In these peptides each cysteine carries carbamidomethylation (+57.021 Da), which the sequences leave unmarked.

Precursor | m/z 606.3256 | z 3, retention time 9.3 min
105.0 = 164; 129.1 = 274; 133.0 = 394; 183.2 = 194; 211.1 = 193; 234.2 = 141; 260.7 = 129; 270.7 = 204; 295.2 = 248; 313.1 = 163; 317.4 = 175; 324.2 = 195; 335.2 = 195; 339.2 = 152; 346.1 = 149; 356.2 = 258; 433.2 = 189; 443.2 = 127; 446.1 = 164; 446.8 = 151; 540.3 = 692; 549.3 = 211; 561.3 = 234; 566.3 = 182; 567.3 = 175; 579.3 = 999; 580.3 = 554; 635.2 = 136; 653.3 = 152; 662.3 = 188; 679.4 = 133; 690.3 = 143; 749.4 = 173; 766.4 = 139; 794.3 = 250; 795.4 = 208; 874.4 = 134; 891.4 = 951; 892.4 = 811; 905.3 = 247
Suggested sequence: QKVPLLSCPSQPFTSK
Probability: 99%
Alternatives: none
Mods: only the fixed ones | Elemental formula: C81H133N21O24S | Calculated monoisotopic mass: 1815.9553 Da | Bond coverage: 9 of 15 | Residues whose order the peaks leave open: Q1-V3, P4-L5, S10-Q11, P12-F13, S15-K16
Peak identities:
105.0 = 164 [unknown]; 129.1 = 274 [b(2)²⁺ or y(1)-H2O]; 133.0 = 394 [unknown]; 183.2 = 194 [unknown]; 211.1 = 193 [unknown]; 234.2 = 141 [y(2)]; 260.7 = 129 [unknown]; 270.7 = 204 [unknown]; 295.2 = 248 [unknown]; 313.1 = 163 [unknown]; 317.4 = 175 [unknown]; 324.2 = 195 [unknown]; 335.2 = 195 [y(3)]; 339.2 = 152 [b(3)-NH3]; 346.1 = 149 [unknown]; 356.2 = 258 [b(3)]; 433.2 = 189 [unknown]; 443.2 = 127 [unknown]; 446.1 = 164 [y(8)²⁺]; 446.8 = 151 [unknown]; 540.3 = 692 [unknown]; 549.3 = 211 [b(5)-NH3]; 561.3 = 234 [unknown]; 566.3 = 182 [b(5)]; 567.3 = 175 [unknown]; 579.3 = 999 [y(5)]; 580.3 = 554 [unknown]; 635.2 = 136 [unknown]; 653.3 = 152 [unknown]; 662.3 = 188 [unknown]; 679.4 = 133 [b(6)]; 690.3 = 143 [y(6)-NH3]; 749.4 = 173 [b(7)-NH3]; 766.4 = 139 [b(7)]; 794.3 = 250 [y(7)]; 795.4 = 208 [unknown]; 874.4 = 134 [y(8)-NH3]; 891.4 = 951 [y(8)]; 892.4 = 811 [unknown]; 905.3 = 247 [unknown]

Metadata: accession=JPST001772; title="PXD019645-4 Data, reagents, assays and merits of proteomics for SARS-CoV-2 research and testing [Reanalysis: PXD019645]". Spectral libraries for DIA and PRM assays of viral proteins were also generated. The protein sample was treated with trypsin for digestion. Instrument | Orbitrap Fusion Lumos. Fragment m/z values are accurate only to about 0.5.